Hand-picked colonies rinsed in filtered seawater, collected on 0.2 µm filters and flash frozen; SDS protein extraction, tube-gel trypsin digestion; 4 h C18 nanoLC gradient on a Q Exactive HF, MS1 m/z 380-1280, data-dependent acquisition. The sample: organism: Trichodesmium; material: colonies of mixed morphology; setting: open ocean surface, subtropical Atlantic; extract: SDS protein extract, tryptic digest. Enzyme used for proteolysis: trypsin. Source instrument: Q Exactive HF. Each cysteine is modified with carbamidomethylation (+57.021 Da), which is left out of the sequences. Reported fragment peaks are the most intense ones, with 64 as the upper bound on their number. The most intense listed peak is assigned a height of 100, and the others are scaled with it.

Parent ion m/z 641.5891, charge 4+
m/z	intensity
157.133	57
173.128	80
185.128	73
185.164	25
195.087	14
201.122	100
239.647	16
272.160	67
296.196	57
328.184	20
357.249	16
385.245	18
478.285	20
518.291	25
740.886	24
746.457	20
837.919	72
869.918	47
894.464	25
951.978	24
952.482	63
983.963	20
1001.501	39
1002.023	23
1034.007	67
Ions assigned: 478.285 [y3 +RFR]; 239.647 [y3^2]; 869.918 [y14^2]; 983.963 [y16^2 +DI]; 201.122 [b2 +LS]; 385.245 [b4 +LA]; 837.919 [y14-64^2]; 951.978 [y16-64^2]; 296.196 [b3-18]; 173.128 [a2]; 357.249 [a4]; 272.160 [internal SLA]; 328.184 [internal IVD]
Possible peptides:
* LSLAIVDIGHQTTDFLM(+15.99)VDRFR	0.20
* LSLAIVDIGH(+15.99)QTTDFLMVDRFR	0.15
The doubt is over which residue is modified.